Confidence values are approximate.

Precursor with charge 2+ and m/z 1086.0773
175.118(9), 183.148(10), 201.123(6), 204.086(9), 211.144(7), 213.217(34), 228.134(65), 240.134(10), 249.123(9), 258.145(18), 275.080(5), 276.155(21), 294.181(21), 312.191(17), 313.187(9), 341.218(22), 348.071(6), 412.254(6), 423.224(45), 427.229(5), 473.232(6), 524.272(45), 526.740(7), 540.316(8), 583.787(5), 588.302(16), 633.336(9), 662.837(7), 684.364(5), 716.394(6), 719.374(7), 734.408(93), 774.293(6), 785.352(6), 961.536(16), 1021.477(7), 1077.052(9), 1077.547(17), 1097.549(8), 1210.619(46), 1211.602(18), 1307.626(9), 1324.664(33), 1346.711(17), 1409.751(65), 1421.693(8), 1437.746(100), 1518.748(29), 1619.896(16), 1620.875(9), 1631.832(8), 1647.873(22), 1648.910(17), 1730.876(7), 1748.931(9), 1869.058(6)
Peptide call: INIAQIGDRNDNLPLTFEK 0.99
Modified residues: none
Monoisotopic mass: 2170.1382 Da
Precursor error: +0.8 ppm
Bonds covered: 12 of 18
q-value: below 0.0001
Source protein: Protein DD3-3 (DPMN_035789, A0A9D4MAC3)
Residues: 635-653
Organism: Dreissena polymorpha
Observed mass: 2170.140 Da
Stretches of unproven order: I1-N2, G7-D8, R9-D11, P14-L15, E18-K19
Marked peaks: 183.148 is int. LP-CO, 211.144 is int. LP, 228.134 is b2, 249.123 is int. TF, 258.145 is y2-H2O, 276.155 is y2, 294.181 is int. PLT-H2O, 312.191 is int. PLT, 313.187 is int. IAQ, 341.218 is b3, 412.254 is b4, 423.224 is y3, 427.229 is int. NIAQ, 524.272 is y4, 540.316 is b5, 588.302 is int. PLTFE, 662.837 is b12^2, 716.394 is y6-H2O, 719.374 is b13^2, 734.408 is y6, 961.536 is y8, 1210.619 is b11, 1307.626 is b12-NH3, 1324.664 is b12, 1346.711 is y11, 1409.751 is a13, 1437.746 is b13, 1518.748 is y13, 1619.896 is a15, 1631.832 is y14, 1647.873 is b15, 1748.931 is b16

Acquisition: The biological source of the sample is Dreissena polymorpha. The enzyme used for digestion was trypsin. Instrument used: Q Exactive.